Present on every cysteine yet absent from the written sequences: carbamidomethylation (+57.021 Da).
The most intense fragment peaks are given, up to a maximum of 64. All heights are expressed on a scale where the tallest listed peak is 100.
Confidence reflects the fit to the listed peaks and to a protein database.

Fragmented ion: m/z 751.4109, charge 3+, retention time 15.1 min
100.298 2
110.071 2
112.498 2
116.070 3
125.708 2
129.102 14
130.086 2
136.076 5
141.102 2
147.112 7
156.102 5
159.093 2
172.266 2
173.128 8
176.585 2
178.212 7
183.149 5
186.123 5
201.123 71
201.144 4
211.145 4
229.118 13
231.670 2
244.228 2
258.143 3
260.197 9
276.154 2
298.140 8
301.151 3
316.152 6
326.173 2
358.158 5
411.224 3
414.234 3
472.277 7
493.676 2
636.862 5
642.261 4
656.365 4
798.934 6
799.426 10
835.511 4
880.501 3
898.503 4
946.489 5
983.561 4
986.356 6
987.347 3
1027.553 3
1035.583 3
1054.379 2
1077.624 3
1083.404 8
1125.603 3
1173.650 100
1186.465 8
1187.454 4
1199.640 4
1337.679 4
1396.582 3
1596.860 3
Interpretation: GKDIELPSTIYEALHLPDIK (strong)
PTMs: none | Precursor mass error: +0.4 ppm | Explained intensity: 18% | Bonds covered: 9 of 19 | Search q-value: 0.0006 | Residues whose order the peaks leave open: G1-K2, E5-L6, P7-Y11, E12-A13, L14-L16, P17-D18
Peak identities: imm. H = 110.07, y1-H2O = 129.10, y1-NH3 = 130.09, imm. Y = 136.08, y1 = 147.11, b2 = 186.12, y2 = 260.20, b3 = 301.15, b4 = 414.23, y4 = 472.28, b6 = 656.37, y14++ = 798.93, y7 = 835.51, y9 = 1035.58, b11-H2O = 1199.64, y14 = 1596.86

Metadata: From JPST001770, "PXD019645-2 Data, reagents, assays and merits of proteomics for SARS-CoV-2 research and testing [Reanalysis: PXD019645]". The enzyme used for digestion was trypsin. For these measurements the instrument was Orbitrap Fusion Lumos.